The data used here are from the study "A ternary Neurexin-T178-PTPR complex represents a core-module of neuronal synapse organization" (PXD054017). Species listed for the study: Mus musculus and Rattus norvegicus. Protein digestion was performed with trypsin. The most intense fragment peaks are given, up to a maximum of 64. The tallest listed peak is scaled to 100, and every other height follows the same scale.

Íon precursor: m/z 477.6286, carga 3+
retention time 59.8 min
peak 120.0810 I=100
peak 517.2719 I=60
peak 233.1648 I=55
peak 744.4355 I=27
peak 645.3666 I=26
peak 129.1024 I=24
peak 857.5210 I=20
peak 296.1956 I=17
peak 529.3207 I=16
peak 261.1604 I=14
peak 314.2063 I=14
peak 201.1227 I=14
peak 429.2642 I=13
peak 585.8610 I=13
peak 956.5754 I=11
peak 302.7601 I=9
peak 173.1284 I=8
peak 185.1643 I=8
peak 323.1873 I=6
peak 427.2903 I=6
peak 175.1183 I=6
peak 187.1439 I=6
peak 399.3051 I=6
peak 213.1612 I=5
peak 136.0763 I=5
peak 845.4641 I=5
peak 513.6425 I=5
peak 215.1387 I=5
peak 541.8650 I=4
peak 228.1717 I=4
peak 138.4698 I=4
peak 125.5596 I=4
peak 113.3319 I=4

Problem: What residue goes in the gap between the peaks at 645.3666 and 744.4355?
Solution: Gap of 99.0689 observed, consistent with residue mass 99.0684 for valine (V).

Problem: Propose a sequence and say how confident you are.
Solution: FLLTVLVKPSGTR
Reliability: 99%
Other possibilities: -

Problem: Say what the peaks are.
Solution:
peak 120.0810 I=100 imm(F)
peak 517.2719 I=60 y5
peak 233.1648 I=55 a2
peak 744.4355 I=27 y7
peak 645.3666 I=26 y6
peak 129.1024 I=24 ?
peak 857.5210 I=20 y8
peak 296.1956 I=17 internal-LTV-H2O
peak 529.3207 I=16 y10++
peak 261.1604 I=14 b2
peak 314.2063 I=14 internal-LTV
peak 201.1227 I=14 internal-TV
peak 429.2642 I=13 y8++
peak 585.8610 I=13 y11++
peak 956.5754 I=11 y9
peak 302.7601 I=9 ?
peak 173.1284 I=8 internal-TV-CO
peak 185.1643 I=8 internal-VL-CO
peak 323.1873 I=6 y6++
peak 427.2903 I=6 internal-LLTV
peak 175.1183 I=6 y1
peak 187.1439 I=6 internal-LT-CO
peak 399.3051 I=6 ?
peak 213.1612 I=5 internal-VL
peak 136.0763 I=5 ?
peak 845.4641 I=5 ?
peak 513.6425 I=5 ?
peak 215.1387 I=5 internal-LT
peak 541.8650 I=4 ?
peak 228.1717 I=4 internal-VK
peak 138.4698 I=4 ?
peak 125.5596 I=4 ?
peak 113.3319 I=4 ?

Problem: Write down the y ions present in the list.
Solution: y1, y5, y6, y7, y8, y9, y10 and y11.

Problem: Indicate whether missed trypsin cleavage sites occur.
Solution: There are none.

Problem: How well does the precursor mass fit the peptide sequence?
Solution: The error is -1.2 ppm, given a calculated m/z of 477.6292.

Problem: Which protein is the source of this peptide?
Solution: Coxsackievirus and adenovirus receptor homolog (Cxadr, P97792, Mus musculus), residues 133 to 145; it is shared, with other genes numbering 1.